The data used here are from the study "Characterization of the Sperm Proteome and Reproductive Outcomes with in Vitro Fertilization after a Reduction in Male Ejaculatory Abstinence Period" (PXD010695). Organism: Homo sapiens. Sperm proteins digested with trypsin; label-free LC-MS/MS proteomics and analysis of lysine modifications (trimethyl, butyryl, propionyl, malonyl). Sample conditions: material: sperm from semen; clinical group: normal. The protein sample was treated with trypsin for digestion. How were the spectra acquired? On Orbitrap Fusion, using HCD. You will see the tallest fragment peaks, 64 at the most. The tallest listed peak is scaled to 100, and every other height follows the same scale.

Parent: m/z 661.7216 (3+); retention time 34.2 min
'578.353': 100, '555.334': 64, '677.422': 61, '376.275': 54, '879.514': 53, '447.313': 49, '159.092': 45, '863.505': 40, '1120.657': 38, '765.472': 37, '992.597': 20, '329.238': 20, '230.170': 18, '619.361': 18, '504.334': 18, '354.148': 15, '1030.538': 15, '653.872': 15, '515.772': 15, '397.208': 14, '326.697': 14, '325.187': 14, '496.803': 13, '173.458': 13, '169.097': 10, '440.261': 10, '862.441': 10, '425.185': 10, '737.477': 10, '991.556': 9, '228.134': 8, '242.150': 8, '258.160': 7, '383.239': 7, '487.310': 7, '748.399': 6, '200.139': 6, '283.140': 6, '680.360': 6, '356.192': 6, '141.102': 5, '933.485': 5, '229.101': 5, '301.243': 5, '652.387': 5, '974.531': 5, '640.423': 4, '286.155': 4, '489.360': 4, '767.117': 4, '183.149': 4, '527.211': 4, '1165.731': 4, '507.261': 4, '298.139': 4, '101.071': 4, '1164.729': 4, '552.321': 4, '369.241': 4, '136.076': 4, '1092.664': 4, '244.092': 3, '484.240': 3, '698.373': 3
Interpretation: (tmt)-VPEPINLQWVMAK(tmt)
Match probability: 99%
Formula: C87[13C]8H153N19[15N]2O22S
Error: +0.0 ppm
Share of listed intensity explained: 70%
Bonds covered: 11 of 12
Source protein: Dynein axonemal heavy chain 1 (DNAH1, Q9P2D7)
Location: 3999-4011
Taxon: Homo sapiens
Observed mass: 1982.143 Da
Fragment ions:
'578.353': 100 y3, '555.334': 64 b3, '677.422': 61 y4, '376.275': 54 y1, '879.514': 53 b6, '447.313': 49 y2, '159.092': 45 imm(W), '863.505': 40 y5, '1120.657': 38 b8, '765.472': 37 b5, '992.597': 20 b7, '329.238': 20 b1, '230.170': 18 tag ion, '619.361': 18 ?, '504.334': 18 ?, '354.148': 15 ?, '1030.538': 15 ?, '653.872': 15 ?, '515.772': 15 ?, '397.208': 14 ?, '326.697': 14 ?, '325.187': 14 internal-PIN, '496.803': 13 ?, '173.458': 13 ?, '169.097': 10 ?, '440.261': 10 ?, '862.441': 10 ?, '425.185': 10 ?, '737.477': 10 a5, '991.556': 9 y6, '228.134': 8 internal-IN, '242.150': 8 internal-LQ, '258.160': 7 internal-WV-CO, '383.239': 7 ?, '487.310': 7 ?, '748.399': 6 ?, '200.139': 6 internal-IN-CO, '283.140': 6 ?, '680.360': 6 ?, '356.192': 6 internal-NLQ, '141.102': 5 ?, '933.485': 5 ?, '229.101': 5 ?, '301.243': 5 a1, '652.387': 5 b4, '974.531': 5 y6-NH3, '640.423': 4 ?, '286.155': 4 internal-WV, '489.360': 4 ?, '767.117': 4 ?, '183.149': 4 ?, '527.211': 4 ?, '1165.731': 4 ?, '507.261': 4 ?, '298.139': 4 ?, '101.071': 4 imm(Q), '1164.729': 4 ?, '552.321': 4 ?, '369.241': 4 ?, '136.076': 4 ?, '1092.664': 4 a8, '244.092': 3 ?, '484.240': 3 ?, '698.373': 3 ?